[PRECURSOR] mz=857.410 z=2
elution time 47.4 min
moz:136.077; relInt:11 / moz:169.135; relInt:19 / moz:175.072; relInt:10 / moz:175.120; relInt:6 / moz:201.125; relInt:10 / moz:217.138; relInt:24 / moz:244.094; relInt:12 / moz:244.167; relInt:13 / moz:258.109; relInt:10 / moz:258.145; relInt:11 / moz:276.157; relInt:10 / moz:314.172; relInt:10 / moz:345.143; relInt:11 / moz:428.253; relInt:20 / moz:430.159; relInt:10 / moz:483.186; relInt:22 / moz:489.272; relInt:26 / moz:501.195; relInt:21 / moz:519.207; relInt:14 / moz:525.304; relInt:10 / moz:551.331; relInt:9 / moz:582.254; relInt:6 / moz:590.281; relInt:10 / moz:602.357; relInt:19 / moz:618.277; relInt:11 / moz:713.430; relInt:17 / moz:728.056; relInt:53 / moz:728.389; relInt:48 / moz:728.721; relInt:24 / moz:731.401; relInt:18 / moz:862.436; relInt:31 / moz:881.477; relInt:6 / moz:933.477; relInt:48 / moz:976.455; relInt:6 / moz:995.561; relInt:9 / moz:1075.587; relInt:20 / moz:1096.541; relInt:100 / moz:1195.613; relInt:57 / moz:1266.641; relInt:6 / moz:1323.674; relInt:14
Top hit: SSTDGAVYAMEINVEK [99%]
Explained intensity: 58%
Measured neutral mass: 1712.805 Da
Fragment ions:
y9: 1096.54
y10: 1195.61
y8: 933.48
y7: 862.44
y4: 489.27
b6-H2O: 501.20
y5: 602.36
y6: 731.40
b6: 519.21
y12: 1323.67
DGA internal: 244.09
b7: 618.28
imm Y: 136.08
TDGA internal: 345.14
y2-H2O: 258.15
b2: 175.07
b5-H2O: 430.16
b3-H2O: 258.11
a7: 590.28
y2: 276.16
y11: 1266.64

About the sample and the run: Organism of origin: Homo sapiens. Fragmentation type: HCD.